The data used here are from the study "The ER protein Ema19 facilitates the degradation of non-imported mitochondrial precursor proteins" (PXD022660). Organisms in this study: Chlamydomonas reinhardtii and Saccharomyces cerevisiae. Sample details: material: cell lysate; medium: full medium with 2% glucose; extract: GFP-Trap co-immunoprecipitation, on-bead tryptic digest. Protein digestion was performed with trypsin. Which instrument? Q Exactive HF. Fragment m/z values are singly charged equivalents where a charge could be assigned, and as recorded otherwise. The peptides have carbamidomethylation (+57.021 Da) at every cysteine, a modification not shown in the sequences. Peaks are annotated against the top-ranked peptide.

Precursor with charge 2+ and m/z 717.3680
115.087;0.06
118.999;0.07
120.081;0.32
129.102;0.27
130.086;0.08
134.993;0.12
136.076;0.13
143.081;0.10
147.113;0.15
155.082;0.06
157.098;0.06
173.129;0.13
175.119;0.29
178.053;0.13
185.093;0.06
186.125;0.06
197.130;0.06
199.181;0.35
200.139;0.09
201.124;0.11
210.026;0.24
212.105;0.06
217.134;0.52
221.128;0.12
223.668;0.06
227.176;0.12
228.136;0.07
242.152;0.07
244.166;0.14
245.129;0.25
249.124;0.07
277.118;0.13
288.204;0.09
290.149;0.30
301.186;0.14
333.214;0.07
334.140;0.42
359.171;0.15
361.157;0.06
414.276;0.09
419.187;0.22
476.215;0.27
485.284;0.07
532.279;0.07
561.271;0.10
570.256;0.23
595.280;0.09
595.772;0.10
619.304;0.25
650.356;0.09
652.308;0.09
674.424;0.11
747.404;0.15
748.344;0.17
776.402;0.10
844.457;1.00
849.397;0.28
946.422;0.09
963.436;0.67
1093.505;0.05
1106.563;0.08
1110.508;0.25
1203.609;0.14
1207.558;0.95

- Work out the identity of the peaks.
  y1 (175.119), y2 (290.149), y3 (419.187), y4 (532.279), y5 (619.304), y6 (748.344), y7 (849.397), y8 (963.436), y9 (1110.508), y10 (1207.558), b2 (227.176), y8-NH3 (946.422), y10-H2O++ (595.280), y10-NH3++ (595.772), y11-NH3++ (652.308), a2 (199.181), internal SL-CO (173.129), internal SL (201.124), internal PF-CO (217.134), internal PF (245.129), internal PFN (359.171), immonium F (120.081)

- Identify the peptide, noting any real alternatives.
  - LLPFNTESLEDR, 99%

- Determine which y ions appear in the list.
  y1, y2, y3, y4, y5, y6, y7, y8, y9 and y10.